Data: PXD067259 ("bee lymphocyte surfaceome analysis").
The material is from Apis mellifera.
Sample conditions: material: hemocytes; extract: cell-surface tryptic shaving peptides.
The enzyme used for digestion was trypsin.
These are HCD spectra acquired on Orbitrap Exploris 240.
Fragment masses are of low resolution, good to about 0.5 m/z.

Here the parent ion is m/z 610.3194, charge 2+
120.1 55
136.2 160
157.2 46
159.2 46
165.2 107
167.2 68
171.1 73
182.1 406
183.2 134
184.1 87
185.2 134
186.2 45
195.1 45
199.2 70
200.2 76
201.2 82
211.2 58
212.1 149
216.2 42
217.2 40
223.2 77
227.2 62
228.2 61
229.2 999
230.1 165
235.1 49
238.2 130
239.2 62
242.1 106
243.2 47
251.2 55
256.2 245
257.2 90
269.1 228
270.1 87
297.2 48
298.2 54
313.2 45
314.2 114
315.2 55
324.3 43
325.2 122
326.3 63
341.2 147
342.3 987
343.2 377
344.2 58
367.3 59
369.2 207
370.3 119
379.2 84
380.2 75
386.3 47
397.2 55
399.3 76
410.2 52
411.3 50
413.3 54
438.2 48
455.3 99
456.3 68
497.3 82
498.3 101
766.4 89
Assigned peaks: 136.2 is imm Y, 182.1 is y1, 201.2 is a2, 211.2 is b2-H2O, 212.1 is b2-NH3, 229.2 is b2, 251.2 is y2-H2O, 269.1 is y2, 314.2 is a3, 324.3 is b3-H2O, 325.2 is b3-NH3, 342.3 is b3, 379.2 is y3-H2O, 397.2 is y3, 438.2 is b4-NH3, 455.3 is b4
Likeliest peptide: NNLIPSALQSY
Est. probability: 0.99
Modified residues: none
Molecular formula: C54H86N14O18
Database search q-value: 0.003
Source protein: Hexamerin 70c (Hex70c, A0A8U1C2Y4)
Organism: Apis mellifera
Residues the ladder does not order: P5-L8